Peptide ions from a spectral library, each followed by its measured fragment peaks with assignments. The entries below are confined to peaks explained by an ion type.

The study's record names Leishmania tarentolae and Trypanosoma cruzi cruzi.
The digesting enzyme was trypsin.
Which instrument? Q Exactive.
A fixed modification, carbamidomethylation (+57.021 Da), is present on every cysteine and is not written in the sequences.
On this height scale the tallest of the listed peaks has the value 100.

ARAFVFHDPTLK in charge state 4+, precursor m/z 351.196
110.0719 = 25 Imm-H
120.0810 = 100 Imm-F
129.1028 = 10 y1-18
130.0866 = 25 y1-17
147.1133 = 23 y1
211.1190 = 34 b2-17
228.1453 = 23 b2
271.1884 = 13 a3
299.1830 = 33 b3
400.1602 = 22 int(FHD)
418.2575 = 33 a4
429.2286 = 10 y7(2+)
446.2501 = 43 b4
458.2972 = 36 y4
710.3824 = 17 y6
Confidence: 0.99